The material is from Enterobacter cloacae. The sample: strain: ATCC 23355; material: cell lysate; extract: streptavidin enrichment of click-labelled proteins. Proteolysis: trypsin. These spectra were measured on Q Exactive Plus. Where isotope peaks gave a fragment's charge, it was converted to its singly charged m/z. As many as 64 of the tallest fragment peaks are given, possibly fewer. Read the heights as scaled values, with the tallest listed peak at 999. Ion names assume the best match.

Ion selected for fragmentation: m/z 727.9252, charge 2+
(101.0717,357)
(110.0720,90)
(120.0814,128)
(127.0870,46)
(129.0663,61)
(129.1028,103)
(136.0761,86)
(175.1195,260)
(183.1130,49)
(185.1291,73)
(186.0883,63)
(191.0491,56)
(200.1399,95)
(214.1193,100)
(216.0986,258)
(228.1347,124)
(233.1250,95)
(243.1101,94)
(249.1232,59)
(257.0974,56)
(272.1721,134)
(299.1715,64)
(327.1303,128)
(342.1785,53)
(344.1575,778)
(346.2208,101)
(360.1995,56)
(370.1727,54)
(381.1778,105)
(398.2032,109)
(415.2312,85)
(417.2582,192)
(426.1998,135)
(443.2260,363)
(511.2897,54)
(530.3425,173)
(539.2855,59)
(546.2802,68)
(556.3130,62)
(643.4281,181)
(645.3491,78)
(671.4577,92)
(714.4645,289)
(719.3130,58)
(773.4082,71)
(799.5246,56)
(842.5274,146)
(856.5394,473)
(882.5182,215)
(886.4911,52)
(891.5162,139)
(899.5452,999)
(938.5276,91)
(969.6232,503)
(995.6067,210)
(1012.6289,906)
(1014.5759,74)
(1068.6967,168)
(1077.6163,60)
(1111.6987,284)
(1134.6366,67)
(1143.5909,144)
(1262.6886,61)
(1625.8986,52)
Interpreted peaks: imm(Q) 101.0717; y1 175.1195; internal AL 185.1291; internal GQ 186.0883; internal QV-CO 200.1399; b2 216.0986; internal QV 228.1347; internal NQ 243.1101; internal LGQ 299.1715; b3-NH3 327.1303; internal NQV 342.1785; b3 344.1575; y2 346.2208; a4 415.2312; y3 417.2582; b4-NH3 426.1998; b4 443.2260; y4 530.3425; b5-NH3 539.2855; b5 556.3130; y5 643.4281; y6 714.4645; y7 842.5274; y8-NH3 882.5182; y8 899.5452; y9-NH3 995.6067; y9 1012.6289; y10 1111.6987
Suggested sequence: TNQVLGQALLAK(carb)R
ID confidence: very likely, 90%
Modifications: carbamylation on K12
Chemical formula: C62H111N21O19
Calculated mass: 1453.8365 Da
Mass error: -0.5 ppm
Share of listed intensity explained: 64%
Backbone bonds with an ion: 11 of 12
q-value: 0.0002
Stretches of unproven order: T1-N2